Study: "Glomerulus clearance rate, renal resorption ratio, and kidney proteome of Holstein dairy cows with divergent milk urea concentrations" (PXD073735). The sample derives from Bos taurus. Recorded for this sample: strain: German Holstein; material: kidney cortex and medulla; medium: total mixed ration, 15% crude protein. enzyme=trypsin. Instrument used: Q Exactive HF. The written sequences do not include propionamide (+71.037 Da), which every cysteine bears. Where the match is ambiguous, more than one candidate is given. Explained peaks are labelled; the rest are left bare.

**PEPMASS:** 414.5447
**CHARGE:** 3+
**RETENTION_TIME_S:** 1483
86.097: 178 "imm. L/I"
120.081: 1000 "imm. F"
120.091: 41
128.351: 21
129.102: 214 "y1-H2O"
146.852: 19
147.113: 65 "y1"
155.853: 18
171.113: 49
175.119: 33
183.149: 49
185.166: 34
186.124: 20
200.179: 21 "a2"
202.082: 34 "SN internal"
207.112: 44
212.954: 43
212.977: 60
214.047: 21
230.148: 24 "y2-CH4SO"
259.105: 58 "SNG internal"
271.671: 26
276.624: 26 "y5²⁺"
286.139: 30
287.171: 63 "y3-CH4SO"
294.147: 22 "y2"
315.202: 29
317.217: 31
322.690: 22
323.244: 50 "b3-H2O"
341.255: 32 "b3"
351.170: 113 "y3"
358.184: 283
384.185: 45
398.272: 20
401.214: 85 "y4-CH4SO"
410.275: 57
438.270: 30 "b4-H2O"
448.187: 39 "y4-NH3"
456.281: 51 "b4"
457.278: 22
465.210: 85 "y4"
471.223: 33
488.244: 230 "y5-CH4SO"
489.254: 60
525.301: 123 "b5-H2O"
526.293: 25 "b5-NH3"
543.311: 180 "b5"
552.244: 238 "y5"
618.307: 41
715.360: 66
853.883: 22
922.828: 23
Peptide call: KVLDSFSNGM[+15.9949]K, almost certain
Modifications: oxidation on M10 | Molecular formula: C53H88N14O18S | Mass error: +0.1 ppm | Matched intensity: 70% | Backbone bonds with an ion: 8 of 10 | Species: Bos taurus | Observed mass: 1240.612 Da | Residues whose order the peaks leave open: K1-L3